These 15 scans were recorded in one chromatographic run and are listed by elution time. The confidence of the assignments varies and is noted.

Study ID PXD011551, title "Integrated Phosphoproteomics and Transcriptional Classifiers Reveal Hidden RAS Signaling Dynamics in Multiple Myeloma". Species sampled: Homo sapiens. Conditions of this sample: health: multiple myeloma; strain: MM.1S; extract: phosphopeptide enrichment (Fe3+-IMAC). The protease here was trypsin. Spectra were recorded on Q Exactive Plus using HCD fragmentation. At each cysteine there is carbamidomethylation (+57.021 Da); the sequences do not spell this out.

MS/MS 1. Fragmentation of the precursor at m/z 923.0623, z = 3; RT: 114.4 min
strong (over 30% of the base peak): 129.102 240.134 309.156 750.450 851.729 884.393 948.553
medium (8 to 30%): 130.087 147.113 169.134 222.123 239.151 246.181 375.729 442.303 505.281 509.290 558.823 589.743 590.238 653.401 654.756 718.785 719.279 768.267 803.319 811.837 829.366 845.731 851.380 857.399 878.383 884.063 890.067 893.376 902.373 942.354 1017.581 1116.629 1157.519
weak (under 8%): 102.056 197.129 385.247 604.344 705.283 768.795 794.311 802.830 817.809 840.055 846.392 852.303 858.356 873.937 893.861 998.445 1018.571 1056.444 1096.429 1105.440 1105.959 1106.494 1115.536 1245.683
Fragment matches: 147.11: y1; 246.18: y2; 442.30: y4; 653.40: y6; 750.45: y7; 375.73: y7++; 948.55: y9; 129.10: y1-H2O; 130.09: y1-NH3; 1017.58: y10-H3PO4; 509.29: y10-H3PO4++; 558.82: y11-H3PO4++; 1245.68: y12-H3PO4; 998.45: y18-H3PO4++; 239.15: b2-H2O; 240.13: b2-NH3; 858.36: b8-NH3; 768.27: b13-NH3++; 817.81: b14-NH3++; 890.07: p-H3PO4+++; 169.13: internal PV-CO; 197.13: internal PV; 309.16: internal PPN; 505.28: internal PPNPV; 604.34: internal PPNPVV; 102.06: imm E
Putative peptide: QKSNSQSDS[+79.9663]HDEEVS[+79.9663]PTPPNPVVK isolated at M+1 [0.65]; alternatively QKSNSQS[+79.9663]DSHDEEVS[+79.9663]PTPPNPVVK isolated at M+1 [0.10]; alternatively QKS[+79.9663]NSQSDSHDEEVS[+79.9663]PTPPNPVVK isolated at M+1 [0.05]
These differ only in where the modification sits.

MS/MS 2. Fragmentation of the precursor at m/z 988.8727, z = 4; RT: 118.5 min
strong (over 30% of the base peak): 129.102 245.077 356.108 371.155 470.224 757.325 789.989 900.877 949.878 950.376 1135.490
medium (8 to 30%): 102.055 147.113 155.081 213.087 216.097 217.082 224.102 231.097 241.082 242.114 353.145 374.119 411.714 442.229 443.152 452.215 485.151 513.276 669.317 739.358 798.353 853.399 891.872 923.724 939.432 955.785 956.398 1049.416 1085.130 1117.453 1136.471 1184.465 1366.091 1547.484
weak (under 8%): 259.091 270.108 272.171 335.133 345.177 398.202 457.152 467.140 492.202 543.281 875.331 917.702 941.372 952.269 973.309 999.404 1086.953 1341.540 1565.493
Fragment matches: 147.11: y1; 443.15: y3; 973.31: y8; 949.88: y17++; 999.40: y18++; 1184.47: y22++; 789.99: y22+++; 259.09: b2; 374.12: b3; 129.10: y1-H2O; 345.18: y3-H3PO4; 875.33: y8-H3PO4; 900.88: y17-H3PO4++; 941.37: y17-NH3++; 1086.95: y21-H3PO4++; 1135.49: y22-H3PO4++; 241.08: b2-H2O; 356.11: b3-H2O; 485.15: b4-H2O; 102.06: a1; 231.10: a2; 224.10: internal PGS-H2O; 242.11: internal PGS; 270.11: internal PGD; 371.16: internal PGSE; 398.20: internal PGDK; 470.22: internal PGSEV; 950.38: y17++ isotope
Putative peptide: EEDEPEERSGDET[+79.9663]PGSEVPGDKAAEEQGDDQDS[+79.9663]EK isolated at M+2 [0.50]; alternatively EEDEPEERS[+79.9663]GDETPGSEVPGDKAAEEQGDDQDS[+79.9663]EK isolated at M+2 [0.40]
These differ only in where the modification sits.

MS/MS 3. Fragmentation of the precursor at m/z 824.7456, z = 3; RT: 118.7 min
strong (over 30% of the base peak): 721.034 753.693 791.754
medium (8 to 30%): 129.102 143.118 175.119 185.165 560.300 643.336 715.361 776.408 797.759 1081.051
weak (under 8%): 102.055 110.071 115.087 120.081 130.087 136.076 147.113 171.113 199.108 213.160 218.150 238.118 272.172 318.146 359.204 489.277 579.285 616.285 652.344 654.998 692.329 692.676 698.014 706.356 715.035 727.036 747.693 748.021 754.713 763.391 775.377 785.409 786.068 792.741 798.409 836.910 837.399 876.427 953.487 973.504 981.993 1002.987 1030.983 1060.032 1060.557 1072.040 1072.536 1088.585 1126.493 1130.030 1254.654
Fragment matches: 175.12: y1; 489.28: y4; 560.30: y9++; 692.33: y11++; 1030.98: y17++; 1130.03: y19++; 753.69: y19+++; 213.16: b2; 1088.59: b10; 643.34: y11-H3PO4++; 953.49: y16-H3PO4++; 981.99: y17-H3PO4++; 1081.05: y19-H3PO4++; 1254.65: b12-H3PO4; 185.17: a2; 791.75: p-H3PO4+++; 171.11: internal PT-CO; 199.11: internal PT; 102.06: imm E; 110.07: imm H; 136.08: imm Y
Putative peptide: LVPTGPTHREPS[+79.9663]PVRYDNLSR isolated at M+1 [0.90]
Theoretical neutral mass: 2470.2118 Da
Bond coverage: 6 of 20

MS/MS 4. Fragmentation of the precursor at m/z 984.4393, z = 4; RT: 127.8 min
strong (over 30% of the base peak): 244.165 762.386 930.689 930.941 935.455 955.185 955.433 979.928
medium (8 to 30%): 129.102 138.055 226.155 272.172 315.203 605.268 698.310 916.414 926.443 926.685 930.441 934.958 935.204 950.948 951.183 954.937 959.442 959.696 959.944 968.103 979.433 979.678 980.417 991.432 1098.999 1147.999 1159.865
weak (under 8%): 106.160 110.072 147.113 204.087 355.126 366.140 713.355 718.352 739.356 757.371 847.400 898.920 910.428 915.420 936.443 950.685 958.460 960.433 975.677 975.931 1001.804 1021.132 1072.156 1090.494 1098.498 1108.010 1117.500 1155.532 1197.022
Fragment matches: 147.11: y1; 244.17: y2; 315.20: y3; 757.37: y7; 762.39: y13++; 1197.02: y20++; 968.10: y24+++; 129.10: y1-H2O; 226.16: y2-H2O; 739.36: y7-H2O; 355.13: b3-NH3; 605.27: b5-NH3; 718.35: b6-NH3; 847.40: b7-NH3; 698.31: b11-NH3++; 959.44: p-H3PO4++++; 979.43: p-H2O++++; 979.68: p-NH3++++; 110.07: imm H; 959.70: p-H3PO4++++ isotope; 959.94: p-H3PO4++++ 2nd isotope; 979.93: p-NH3++++ isotope
Putative peptide: QQDLHLES[+79.9663]PQRQPEYSPES[+79.9663]PRCQPKPSEEAPK isolated at M+2 [0.70]; alternatively QQDLHLES[+79.9663]PQRQPEYS[+79.9663]PESPRCQPKPSEEAPK isolated at M+2 [0.10]; alternatively QQDLHLESPQRQPEYS[+79.9663]PES[+79.9663]PRCQPKPSEEAPK isolated at M+2 [0.05]
These differ only in where the modification sits.

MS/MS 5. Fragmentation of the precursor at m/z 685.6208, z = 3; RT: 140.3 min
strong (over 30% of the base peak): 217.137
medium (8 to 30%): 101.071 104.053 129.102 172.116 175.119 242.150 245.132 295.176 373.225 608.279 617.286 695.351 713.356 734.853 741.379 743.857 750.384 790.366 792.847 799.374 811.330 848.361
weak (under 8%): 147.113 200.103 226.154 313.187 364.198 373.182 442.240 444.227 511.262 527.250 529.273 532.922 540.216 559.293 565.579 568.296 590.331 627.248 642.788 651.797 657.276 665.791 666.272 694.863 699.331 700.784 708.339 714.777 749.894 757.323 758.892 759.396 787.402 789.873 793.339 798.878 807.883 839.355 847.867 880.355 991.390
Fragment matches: 175.12: y1; 540.22: y4; 627.25: y5; 811.33: y7; 666.27: y11++; 245.13: b2; 444.23: b4; 442.24: y4-H3PO4; 529.27: y5-H3PO4; 713.36: y7-H3PO4; 880.36: y8-H3PO4; 617.29: y11-H3PO4++; 700.78: y12-H3PO4++; 757.32: y13-H3PO4++; 792.85: y14-H3PO4++; 217.14: a2; 200.10: internal QA; 226.15: internal PK; 242.15: internal LQ; 313.19: internal LQA; 101.07: imm Q; 104.05: imm M
Putative peptide: MLQAIS[+79.9663]PKQS[+79.9663]PSSS[+79.9663]PTR [0.95]
Theoretical neutral mass: 2053.8346 Da
Bond coverage: 7 of 16

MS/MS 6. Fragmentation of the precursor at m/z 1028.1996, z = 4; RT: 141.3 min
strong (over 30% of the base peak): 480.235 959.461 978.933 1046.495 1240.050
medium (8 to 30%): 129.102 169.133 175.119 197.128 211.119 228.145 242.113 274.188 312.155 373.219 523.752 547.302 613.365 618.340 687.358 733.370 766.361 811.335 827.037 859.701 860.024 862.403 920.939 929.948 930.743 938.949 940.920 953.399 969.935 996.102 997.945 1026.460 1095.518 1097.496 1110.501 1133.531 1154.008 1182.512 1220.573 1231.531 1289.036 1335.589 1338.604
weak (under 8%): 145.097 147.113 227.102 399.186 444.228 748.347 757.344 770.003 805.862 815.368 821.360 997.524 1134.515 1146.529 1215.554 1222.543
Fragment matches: 175.12: y1; 274.19: y2; 547.30: y4; 618.34: y5; 733.37: y6; 862.40: y7; 959.46: y8; 480.24: y8++; 1046.50: y9; 523.75: y9++; 1133.53: y10; 1220.57: y11; 1335.59: y12; 766.36: y14++; 1026.46: y31+++; 1231.53: b25++; 821.36: b25+++; 1289.04: b26++; 859.70: b26+++; 757.34: y14-H2O++; 815.37: y15-NH3++; 242.11: b3-H3PO4; 940.92: b19-H3PO4++; 997.95: b20-H3PO4++; 1110.50: b23-H3PO4++; 1240.05: b26-H3PO4++; 145.10: a2; 169.13: internal PV-CO; 197.13: internal PV; 227.10: internal PE; 312.16: internal DPV; 399.19: internal PVDS; 444.23: internal ACIV
Putative peptide: TAS[+79.9663]VEYKGDGGRHPGDEAANGPASGDPVDSSSPEDACIVR isolated at M+2 [0.70]; alternatively T[+79.9663]ASVEYKGDGGRHPGDEAANGPASGDPVDSSSPEDACIVR isolated at M+2 [0.20]
These differ only in where the modification sits.

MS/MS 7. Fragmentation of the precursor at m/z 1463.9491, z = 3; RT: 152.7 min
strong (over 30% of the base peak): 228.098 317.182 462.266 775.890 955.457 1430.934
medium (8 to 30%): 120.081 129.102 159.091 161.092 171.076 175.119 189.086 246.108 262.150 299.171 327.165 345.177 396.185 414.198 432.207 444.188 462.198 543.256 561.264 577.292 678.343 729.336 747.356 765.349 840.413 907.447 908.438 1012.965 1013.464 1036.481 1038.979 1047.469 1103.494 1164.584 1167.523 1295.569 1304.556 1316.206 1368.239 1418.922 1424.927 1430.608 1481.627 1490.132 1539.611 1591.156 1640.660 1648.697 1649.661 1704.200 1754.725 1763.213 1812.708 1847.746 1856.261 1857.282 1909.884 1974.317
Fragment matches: 175.12: y1; 262.15: y2; 462.27: y4; 577.29: y5; 678.34: y6; 907.45: y8; 1036.48: y9; 1164.58: y10; 775.89: y14++; 840.41: y15++; 1909.88: y17; 955.46: y17++; 1012.97: y18++; 189.09: b2; 246.11: b3; 345.18: b4; 432.21: b5; 765.35: b7; 1047.47: y19-H3PO4++; 1648.70: y29-H3PO4++; 171.08: b2-H2O; 228.10: b3-H2O; 327.17: b4-H2O; 414.20: b5-H2O; 561.26: b6-H2O; 1857.28: b33-H3PO4++; 161.09: a2; 317.18: a4; 1430.61: p-H3PO4+++; 120.08: imm F; 159.09: imm W; 1013.46: y18++ isotope; 1430.93: p-H3PO4+++ isotope
Putative peptide: STGVSFWTQDSDENEQEQQS[+79.9663]DTEEGSNKKETQTDSISR isolated at M+2 [0.45]; alternatively STGVSFWTQDS[+79.9663]DENEQEQQSDTEEGSNKKETQTDSISR isolated at M+2 [0.40]
These differ only in where the modification sits.

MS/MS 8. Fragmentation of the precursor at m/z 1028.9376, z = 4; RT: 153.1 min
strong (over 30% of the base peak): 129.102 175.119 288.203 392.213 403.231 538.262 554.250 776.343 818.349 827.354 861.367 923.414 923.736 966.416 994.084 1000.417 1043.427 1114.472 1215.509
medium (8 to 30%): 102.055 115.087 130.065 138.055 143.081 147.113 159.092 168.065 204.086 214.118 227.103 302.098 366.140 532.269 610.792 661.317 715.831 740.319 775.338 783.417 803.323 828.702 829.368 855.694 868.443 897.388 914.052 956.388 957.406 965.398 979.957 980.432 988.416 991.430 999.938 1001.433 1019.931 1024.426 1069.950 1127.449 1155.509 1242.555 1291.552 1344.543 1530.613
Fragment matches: 175.12: y1; 538.26: y4; 740.32: y6; 827.35: y7; 956.39: y8; 1043.43: y9; 1114.47: y10; 1215.51: y11; 1344.54: y12; 1530.61: y13; 554.25: b10++; 610.79: b11++; 1001.43: b18++; 1069.95: b19++; 775.34: b21+++; 818.35: b22+++; 1291.55: b23++; 861.37: b23+++; 966.42: b25+++; 783.42: b8-H3PO4; 392.21: b8-H3PO4++; 1242.56: b23-H3PO4++; 1024.43: p-NH3++++; 227.10: internal PE; 102.06: imm E; 159.09: imm W
Putative peptide: SGTVGRRS[+79.9663]PELSYQNSSDHANEEWETASESSDFSER isolated at M+1 [0.55]; alternatively S[+79.9663]GTVGRRSPELSYQNSSDHANEEWETASESSDFSER isolated at M+1 [0.25]; alternatively SGT[+79.9663]VGRRSPELSYQNSSDHANEEWETASESSDFSER isolated at M+1 [0.10]
These differ only in where the modification sits.

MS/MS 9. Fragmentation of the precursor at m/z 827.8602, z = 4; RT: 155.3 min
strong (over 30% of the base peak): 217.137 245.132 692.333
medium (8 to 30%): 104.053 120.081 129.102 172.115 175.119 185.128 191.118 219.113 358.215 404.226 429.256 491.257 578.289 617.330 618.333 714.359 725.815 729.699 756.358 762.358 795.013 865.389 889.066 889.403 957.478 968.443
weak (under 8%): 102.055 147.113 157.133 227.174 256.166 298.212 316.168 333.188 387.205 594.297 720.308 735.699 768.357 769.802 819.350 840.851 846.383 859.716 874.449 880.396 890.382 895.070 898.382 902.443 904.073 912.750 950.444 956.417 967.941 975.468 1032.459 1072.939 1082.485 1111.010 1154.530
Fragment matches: 175.12: y1; 333.19: y3; 404.23: y4; 491.26: y5; 578.29: y6; 692.33: y7; 245.13: b2; 358.22: b3; 429.26: b4; 1154.53: y11-H2O; 890.38: b18-NH3++; 217.14: a2; 157.13: internal LA-CO; 185.13: internal LA; 227.17: internal LL; 256.17: internal LAA; 298.21: internal LLA; 104.05: imm M
Putative peptide: MLLAAGSAASGNNHRDDDTAS[+79.9663]VTS[+79.9663]LNSSATGR isolated at M+1 [0.30]; alternatively MLLAAGS[+79.9663]AASGNNHRDDDTASVTS[+79.9663]LNSSATGR isolated at M+1 [0.10]; alternatively MLLAAGSAAS[+79.9663]GNNHRDDDTASVTS[+79.9663]LNSSATGR isolated at M+1 [0.10]; alternatively MLLAAGSAASGNNHRDDDT[+79.9663]ASVTS[+79.9663]LNSSATGR isolated at M+1 [0.10]
These differ only in where the modification sits.

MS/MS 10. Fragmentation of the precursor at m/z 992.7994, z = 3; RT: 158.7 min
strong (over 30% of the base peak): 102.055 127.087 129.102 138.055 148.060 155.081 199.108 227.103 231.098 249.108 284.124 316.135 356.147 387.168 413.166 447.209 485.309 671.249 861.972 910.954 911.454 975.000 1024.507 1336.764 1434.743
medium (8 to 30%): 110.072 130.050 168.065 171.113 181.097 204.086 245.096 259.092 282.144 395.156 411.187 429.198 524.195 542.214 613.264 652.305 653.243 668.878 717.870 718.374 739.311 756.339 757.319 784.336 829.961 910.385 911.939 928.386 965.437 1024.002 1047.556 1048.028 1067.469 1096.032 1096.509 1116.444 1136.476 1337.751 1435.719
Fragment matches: 485.31: y4; 652.31: y5; 1434.74: y13; 717.87: y13++; 910.95: y17++; 1024.00: y19++; 1096.03: y21++; 155.08: b2; 284.12: b3; 413.17: b4; 542.21: b5; 671.25: b6; 784.34: b7; 928.39: b9; 129.10: y1-H2O; 1336.76: y13-H3PO4; 668.88: y13-H3PO4++; 861.97: y17-H3PO4++; 975.00: y19-H3PO4++; 395.16: b4-H2O; 524.20: b5-H2O; 653.24: b6-H2O; 910.39: b9-H2O; 1136.48: b11-H2O; 1096.51: b22-H2O++; 127.09: a2; 756.34: a7; 316.14: internal PM[+15.9949]A; 356.15: internal PEE; 387.17: internal PM[+15.9949]AA; 411.19: internal SPEP; 429.20: internal EEIG; 613.26: internal PEPM[+15.9949]AA; 102.06: imm E; 718.37: y13++ isotope; 911.45: y17++ isotope; 1024.51: y19++ isotope
Putative peptide: GPEEEEIGSPEPM[+15.9949]AAPASASQKLS[+79.9663]PLQK isolated at M+2 [0.85]
Theoretical neutral mass: 2973.3678 Da
Bond coverage: 11 of 27

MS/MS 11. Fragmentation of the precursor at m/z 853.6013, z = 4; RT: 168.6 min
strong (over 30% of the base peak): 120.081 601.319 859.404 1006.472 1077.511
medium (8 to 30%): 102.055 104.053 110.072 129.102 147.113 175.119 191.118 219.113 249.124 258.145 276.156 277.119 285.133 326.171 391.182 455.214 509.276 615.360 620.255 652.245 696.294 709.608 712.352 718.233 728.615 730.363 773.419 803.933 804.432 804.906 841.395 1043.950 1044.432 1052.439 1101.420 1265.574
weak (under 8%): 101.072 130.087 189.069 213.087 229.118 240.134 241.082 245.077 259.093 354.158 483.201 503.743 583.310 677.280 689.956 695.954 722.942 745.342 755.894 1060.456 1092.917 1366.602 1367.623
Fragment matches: 147.11: y1; 276.16: y2; 391.18: y3; 601.32: y5; 730.36: y6; 859.40: y7; 1006.47: y8; 503.74: y8++; 1077.51: y9; 1265.57: y11; 285.13: b2; 718.23: b5; 1101.42: b19++; 129.10: y1-H2O; 130.09: y1-NH3; 258.15: y2-H2O; 583.31: y5-H2O; 712.35: y6-H2O; 841.40: y7-H2O; 354.16: b3-H3PO4; 483.20: b4-H3PO4; 620.26: b5-H3PO4; 1052.44: b19-H3PO4++; 1092.92: b19-NH3++; 189.07: internal GM; 191.12: internal AF-CO; 219.11: internal AF; 229.12: internal ID; 241.08: internal EE-H2O; 245.08: internal DE; 249.12: internal FE-CO; 259.09: internal EE; 277.12: internal FE; 326.17: internal PID; 455.21: internal EPID; 101.07: imm Q; 102.06: imm E; 104.05: imm M; 110.07: imm H; 120.08: imm F
Putative peptide: HFS[+79.9663]EHPS[+79.9663]TSKMNAQETATGMAFEEPIDEK isolated at M+2 [0.40]; alternatively HFS[+79.9663]EHPSTS[+79.9663]KMNAQETATGMAFEEPIDEK isolated at M+2 [0.30]; alternatively HFS[+79.9663]EHPST[+79.9663]SKMNAQETATGMAFEEPIDEK isolated at M+2 [0.15]; alternatively HFS[+79.9663]EHPSTSKMNAQET[+79.9663]ATGMAFEEPIDEK isolated at M+2 [0.10]
These differ only in where the modification sits.

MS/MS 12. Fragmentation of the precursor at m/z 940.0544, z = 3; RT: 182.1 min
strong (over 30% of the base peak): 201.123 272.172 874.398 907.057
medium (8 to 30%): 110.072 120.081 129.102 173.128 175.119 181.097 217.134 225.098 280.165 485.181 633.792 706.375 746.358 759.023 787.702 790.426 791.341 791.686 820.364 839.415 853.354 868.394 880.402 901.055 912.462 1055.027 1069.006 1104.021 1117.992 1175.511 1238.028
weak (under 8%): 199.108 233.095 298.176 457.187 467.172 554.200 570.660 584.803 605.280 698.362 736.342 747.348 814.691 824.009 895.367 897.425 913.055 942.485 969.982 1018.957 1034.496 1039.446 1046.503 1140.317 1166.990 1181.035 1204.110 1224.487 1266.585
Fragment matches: 175.12: y1; 272.17: y2; 1039.45: y8; 605.28: y10++; 1266.59: y11; 633.79: y11++; 747.35: y14++; 839.42: y16++; 1018.96: y19++; 1166.99: y21++; 824.01: y22+++; 485.18: b4; 1140.32: b9; 570.66: b9++; 698.36: y6-H3PO4; 584.80: y11-H3PO4++; 790.43: y16-H3PO4++; 912.46: y18-H3PO4++; 969.98: y19-H3PO4++; 1034.50: y20-H3PO4++; 1117.99: y21-H3PO4++; 467.17: b4-H2O; 554.20: b5-H3PO4; 233.10: a2; 457.19: a4; 907.06: p-H3PO4+++; 225.10: internal SH; 110.07: imm H
Putative peptide: MESHS[+79.9663]EDEDLAGAVGGLGWNSRS[+79.9663]PR isolated at M+1 [0.90]; alternatively MESHS[+79.9663]EDEDLAGAVGGLGWNS[+79.9663]RSPR isolated at M+1 [0.05]
These differ only in where the modification sits.
Theoretical neutral mass: 2816.1263 Da
Bond coverage: 10 of 24

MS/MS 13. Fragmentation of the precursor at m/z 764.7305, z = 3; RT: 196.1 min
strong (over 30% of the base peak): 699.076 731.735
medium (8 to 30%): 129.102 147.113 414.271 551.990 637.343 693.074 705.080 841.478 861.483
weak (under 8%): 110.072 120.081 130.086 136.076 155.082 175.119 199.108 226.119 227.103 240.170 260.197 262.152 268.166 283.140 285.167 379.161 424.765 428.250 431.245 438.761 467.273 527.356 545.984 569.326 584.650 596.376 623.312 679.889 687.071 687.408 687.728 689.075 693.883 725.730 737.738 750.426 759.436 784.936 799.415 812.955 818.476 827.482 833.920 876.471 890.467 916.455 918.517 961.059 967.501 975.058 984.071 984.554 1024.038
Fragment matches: 147.11: y1; 260.20: y2; 414.27: y4; 527.36: y5; 569.33: b4; 285.17: b4++; 438.76: b7++; 467.27: b8++; 799.42: b14++; 129.10: y1-H2O; 130.09: y1-NH3; 596.38: y6-H3PO4; 637.34: b12-H3PO4++; 693.88: b13-H3PO4++; 750.43: b14-H3PO4++; 833.92: b15-H3PO4++; 890.47: b16-H3PO4++; 967.50: b18-H3PO4++; 1024.04: b19-H3PO4++; 731.74: p-H3PO4+++; 268.17: internal PLG
Putative peptide: RRQQPPLGPSSS[+79.9663]LLS[+79.9663]LPGLK isolated at M+1 [0.35]; alternatively RRQQPPLGPSS[+79.9663]SLLS[+79.9663]LPGLK isolated at M+1 [0.35]; alternatively RRQQPPLGPS[+79.9663]SSLLS[+79.9663]LPGLK isolated at M+1 [0.30]
These differ only in where the modification sits.

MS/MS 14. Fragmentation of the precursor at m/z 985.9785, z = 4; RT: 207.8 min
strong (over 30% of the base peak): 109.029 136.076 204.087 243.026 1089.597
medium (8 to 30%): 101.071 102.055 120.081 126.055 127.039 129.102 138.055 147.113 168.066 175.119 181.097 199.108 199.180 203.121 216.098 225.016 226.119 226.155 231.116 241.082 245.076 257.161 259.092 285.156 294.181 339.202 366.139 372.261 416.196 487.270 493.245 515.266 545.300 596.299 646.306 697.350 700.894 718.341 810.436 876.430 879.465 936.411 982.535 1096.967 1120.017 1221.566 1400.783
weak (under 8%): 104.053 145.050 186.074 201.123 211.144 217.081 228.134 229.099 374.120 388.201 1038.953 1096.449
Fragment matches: 147.11: y1; 372.26: y3; 879.47: y8; 1089.60: y10; 545.30: y10++; 1400.78: y13; 700.89: y13++; 285.16: b4; 416.20: b5; 515.27: b6; 646.31: b7; 129.10: y1-H2O; 388.20: y7-NH3++; 101.07: a2; 257.16: a4; 487.27: a6; 102.06: imm E; 104.05: imm M; 120.08: imm F; 136.08: imm Y
Putative peptide: AGGVMVMPEGADTVSRPS[+79.9663]PDYPMLPTIPLSAFSDPKK isolated at M+2 [0.45]; alternatively AGGVMVMPEGADTVSRPSPDY[+79.9663]PMLPTIPLSAFSDPKK isolated at M+2 [0.20]; alternatively AGGVMVMPEGADTVS[+79.9663]RPSPDYPMLPTIPLSAFSDPKK isolated at M+2 [0.15]; alternatively AGGVMVMPEGADT[+79.9663]VSRPSPDYPMLPTIPLSAFSDPKK isolated at M+2 [0.05]
These differ only in where the modification sits.

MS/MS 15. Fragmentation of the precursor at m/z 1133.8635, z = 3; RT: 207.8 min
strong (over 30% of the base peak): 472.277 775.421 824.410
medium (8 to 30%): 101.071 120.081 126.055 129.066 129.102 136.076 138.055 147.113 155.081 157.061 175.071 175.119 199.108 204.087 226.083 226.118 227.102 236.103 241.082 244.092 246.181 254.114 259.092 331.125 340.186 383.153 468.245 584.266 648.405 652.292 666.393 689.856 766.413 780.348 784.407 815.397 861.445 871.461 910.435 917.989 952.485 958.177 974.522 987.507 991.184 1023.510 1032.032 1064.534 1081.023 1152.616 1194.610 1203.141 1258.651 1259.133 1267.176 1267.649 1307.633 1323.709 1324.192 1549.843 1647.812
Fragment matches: 147.11: y1; 246.18: y2; 472.28: y4; 689.86: y12++; 1647.81: y15; 824.41: y15++; 910.44: y17++; 1023.51: y19++; 1081.02: y20++; 175.07: b2; 129.10: y1-H2O; 1549.84: y15-H3PO4; 775.42: y15-H3PO4++; 815.40: y15-H2O++; 861.45: y17-H3PO4++; 917.99: y18-H3PO4++; 974.52: y19-H3PO4++; 1032.03: y20-H3PO4++; 1203.14: y23-H3PO4++; 1267.18: y24-H3PO4++; 1307.63: y24-NH3++; 1323.71: y25-H3PO4++; 157.06: b2-H2O; 244.09: b3-H2O; 331.13: b4-H3PO4; 155.08: internal PG; 199.11: internal PE-CO; 227.10: internal PE; 340.19: internal PEL; 468.25: internal PELQ; 584.27: internal PGDKAD; 101.07: imm Q
Putative peptide: SSSS[+79.9663]PELQTLQDILGDPGDKADVGRLS[+79.9663]PEVK isolated at M+1 [0.60]; alternatively SSS[+79.9663]SPELQTLQDILGDPGDKADVGRLS[+79.9663]PEVK isolated at M+1 [0.25]; alternatively SS[+79.9663]SSPELQTLQDILGDPGDKADVGRLS[+79.9663]PEVK isolated at M+1 [0.05]; alternatively S[+79.9663]SSSPELQTLQDILGDPGDKADVGRLS[+79.9663]PEVK isolated at M+1 [0.05]
These differ only in where the modification sits.